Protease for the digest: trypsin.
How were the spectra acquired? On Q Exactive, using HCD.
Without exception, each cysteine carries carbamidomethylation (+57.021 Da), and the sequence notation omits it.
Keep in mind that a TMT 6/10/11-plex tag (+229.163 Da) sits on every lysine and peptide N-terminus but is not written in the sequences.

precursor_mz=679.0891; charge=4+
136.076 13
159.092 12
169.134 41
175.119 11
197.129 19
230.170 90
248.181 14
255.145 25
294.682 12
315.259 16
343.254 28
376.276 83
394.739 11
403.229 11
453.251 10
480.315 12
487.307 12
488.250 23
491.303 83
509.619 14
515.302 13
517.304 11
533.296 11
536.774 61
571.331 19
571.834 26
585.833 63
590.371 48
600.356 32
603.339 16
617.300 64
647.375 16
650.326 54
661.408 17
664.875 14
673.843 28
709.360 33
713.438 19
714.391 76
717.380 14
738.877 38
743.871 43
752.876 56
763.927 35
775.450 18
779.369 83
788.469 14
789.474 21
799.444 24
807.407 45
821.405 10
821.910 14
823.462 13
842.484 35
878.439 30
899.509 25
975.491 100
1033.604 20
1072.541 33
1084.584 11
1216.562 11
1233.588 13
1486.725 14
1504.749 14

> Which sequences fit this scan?
LMENMRNDIASHPPVEGSYAPR
Estimated probability: 0.99
Other candidates: none

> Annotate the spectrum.
136.076 = immonium Y, 169.134 = internal PV-CO, 175.119 = y1, 197.129 = internal PV, 230.170 = tag ion, 255.145 = y2-NH3, 315.259 = a1, 343.254 = b1, 488.250 = y9^2, 536.774 = y10^2, 603.339 = b3, 617.300 = b8^2, 650.326 = y6, 673.843 = b9^2, 709.360 = b10^2, 717.380 = b4, 743.871 = b11-H2O^2, 752.876 = b11^2, 779.369 = y7, 821.405 = b12^2, 821.910 = b12^2+i, 878.439 = y8, 975.491 = y9, 1072.541 = y10, 1216.562 = b8-NH3, 1233.588 = b8, 1486.725 = b11-H2O, 1504.749 = b11

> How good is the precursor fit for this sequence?
A theoretical m/z of 679.0902 puts the error at -1.5 ppm.

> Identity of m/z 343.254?
You are looking at b1 at m/z 343.254, which corresponds to the first residue (L), charge 1+.

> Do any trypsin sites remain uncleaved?
The peptide has 1, after R6.

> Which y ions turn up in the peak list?
y1, y6, y7, y8, y9 and y10.